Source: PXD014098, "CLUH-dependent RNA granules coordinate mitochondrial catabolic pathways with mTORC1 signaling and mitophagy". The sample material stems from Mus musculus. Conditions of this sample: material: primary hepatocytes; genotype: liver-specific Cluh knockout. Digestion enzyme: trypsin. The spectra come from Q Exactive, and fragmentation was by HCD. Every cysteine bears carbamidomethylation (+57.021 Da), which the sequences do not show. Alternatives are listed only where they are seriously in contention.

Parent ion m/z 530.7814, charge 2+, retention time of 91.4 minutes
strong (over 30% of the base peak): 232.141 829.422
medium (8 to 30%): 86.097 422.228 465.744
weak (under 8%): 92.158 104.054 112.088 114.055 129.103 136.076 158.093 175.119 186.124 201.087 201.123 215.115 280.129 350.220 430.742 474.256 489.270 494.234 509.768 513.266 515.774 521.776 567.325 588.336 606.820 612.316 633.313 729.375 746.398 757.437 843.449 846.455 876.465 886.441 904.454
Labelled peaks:
- y1+ +R, 175.119
- y2+ +G, 232.141
- y4+ +FD, 494.234
- y7++ +PLR, 430.742
- y8++ +S, 474.256
- b1+ +(+42.01)-A, 114.055
- b2+ +S, 201.087
- b5+ +PLR, 567.325
- b7+ +FD, 829.422
- b8+ +G, 886.441
- y1-NH3+, 158.093
- y2-NH3+, 215.115
- y5-NH3+, 633.313
- y6-NH3+, 746.398
- y7-NH3+, 843.449
- y7-NH3++, 422.228
- y8-NH3++, 465.744
- b3-H2O+, 280.129
- precursor-H2O++, 521.776
- imm L/I, 86.097
- imm R-NH3, 112.088
Top candidate: (+42.01)-ASPLRFDGR (confident, 99%)
Modifications: acetylation on the N-terminus | Elemental formula: C46H73N15O14 | Precursor error: +2.0 ppm | Stretches of unproven order: P3-R5, F6-D7